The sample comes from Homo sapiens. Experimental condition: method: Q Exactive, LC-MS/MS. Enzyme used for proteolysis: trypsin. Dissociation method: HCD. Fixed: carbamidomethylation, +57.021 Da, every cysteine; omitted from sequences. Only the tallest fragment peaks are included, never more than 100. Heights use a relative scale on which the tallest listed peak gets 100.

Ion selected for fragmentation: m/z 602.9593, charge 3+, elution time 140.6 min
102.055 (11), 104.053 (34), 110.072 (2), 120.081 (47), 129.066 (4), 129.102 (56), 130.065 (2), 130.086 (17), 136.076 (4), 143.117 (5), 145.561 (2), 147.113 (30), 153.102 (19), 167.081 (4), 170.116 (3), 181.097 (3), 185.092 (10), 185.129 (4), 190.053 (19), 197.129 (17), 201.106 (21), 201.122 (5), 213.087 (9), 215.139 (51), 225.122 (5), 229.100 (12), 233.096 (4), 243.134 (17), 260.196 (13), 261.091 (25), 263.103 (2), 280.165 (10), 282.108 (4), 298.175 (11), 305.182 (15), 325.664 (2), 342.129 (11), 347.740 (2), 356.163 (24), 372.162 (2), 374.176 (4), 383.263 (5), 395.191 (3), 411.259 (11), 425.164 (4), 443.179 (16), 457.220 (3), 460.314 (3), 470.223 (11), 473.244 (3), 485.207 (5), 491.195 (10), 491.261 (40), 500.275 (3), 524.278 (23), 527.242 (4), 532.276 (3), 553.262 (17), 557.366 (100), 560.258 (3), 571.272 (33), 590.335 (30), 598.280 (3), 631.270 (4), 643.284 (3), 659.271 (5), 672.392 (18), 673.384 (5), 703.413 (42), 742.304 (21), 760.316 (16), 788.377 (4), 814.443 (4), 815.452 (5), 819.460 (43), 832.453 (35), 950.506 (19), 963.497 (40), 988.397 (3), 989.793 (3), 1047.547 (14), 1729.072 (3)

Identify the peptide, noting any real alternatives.
(ac)-M(ox)KPDETPMFDPSLLK
Certainty: high

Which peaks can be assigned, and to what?
immonium E (102.06), immonium M (104.05), immonium F (120.08), y1-H2O (129.10), y1-NH3 (130.09), y1 (147.11), b1 (190.05), y2 (260.20), internal-PSL-H2O (280.17), internal-PSL (298.18), internal-PDE (342.13), internal-PSLL (411.26), internal-PDET (443.18), y4 (460.31), internal-KPDE (470.22), internal-PMFD (491.20), y9++ (524.28), y5 (557.37), a5 (631.27), b5 (659.27), y6 (672.39), b6-H2O (742.30), b6 (760.32), y7 (819.46), y8 (950.51), y9 (1047.55)

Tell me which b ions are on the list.
b1, b5 and b6.